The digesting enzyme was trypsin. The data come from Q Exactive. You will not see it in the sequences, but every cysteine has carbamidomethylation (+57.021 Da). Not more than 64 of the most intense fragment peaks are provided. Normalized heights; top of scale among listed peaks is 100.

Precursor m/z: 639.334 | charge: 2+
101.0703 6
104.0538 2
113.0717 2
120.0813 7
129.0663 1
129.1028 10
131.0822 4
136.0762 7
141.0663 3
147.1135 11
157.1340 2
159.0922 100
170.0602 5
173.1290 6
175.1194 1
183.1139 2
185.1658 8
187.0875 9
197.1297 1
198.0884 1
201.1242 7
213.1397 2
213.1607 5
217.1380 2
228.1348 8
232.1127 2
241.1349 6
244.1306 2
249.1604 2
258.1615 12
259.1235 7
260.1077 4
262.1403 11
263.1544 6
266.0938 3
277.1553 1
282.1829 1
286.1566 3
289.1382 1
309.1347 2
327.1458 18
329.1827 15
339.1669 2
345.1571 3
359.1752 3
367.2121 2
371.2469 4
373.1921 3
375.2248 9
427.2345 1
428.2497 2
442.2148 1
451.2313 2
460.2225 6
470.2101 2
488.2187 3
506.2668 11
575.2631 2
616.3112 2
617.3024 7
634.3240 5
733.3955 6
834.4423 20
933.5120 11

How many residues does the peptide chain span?
The peptide has 11 residues.

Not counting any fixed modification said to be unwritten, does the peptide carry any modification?
Negative.

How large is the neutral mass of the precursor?
In daltons, 1276.653, from (m/z − 1.00728) × 2.

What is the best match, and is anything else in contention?
GTWVTVQMLDK (confidence 0.99)

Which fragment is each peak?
{"147.1135": "y1+", "262.1403": "y2+", "375.2248": "y3+", "506.2668": "y4+", "634.3240": "y5+", "733.3955": "y6+", "834.4423": "y7+", "933.5120": "y8+", "345.1571": "b3+", "129.1028": "y1-H2O+", "244.1306": "y2-H2O+", "616.3112": "y5-H2O+", "617.3024": "y5-NH3+", "141.0663": "b2-H2O+", "327.1458": "b3-H2O+", "131.0822": "a2+", "173.1290": "VT-CO internal", "183.1139": "VT-H2O internal", "201.1242": "VT internal", "228.1348": "VQ internal", "232.1127": "QM-CO internal", "258.1615": "WV-CO internal", "260.1077": "QM internal", "286.1566": "WV internal", "329.1827": "TVQ internal", "359.1752": "VQM internal", "373.1921": "QML internal", "428.2497": "VTVQ internal", "460.2225": "TVQM internal", "488.2187": "QMLD internal", "101.0703": "imm. Q", "104.0538": "imm. M", "159.0922": "imm. W"}

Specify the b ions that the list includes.
b3.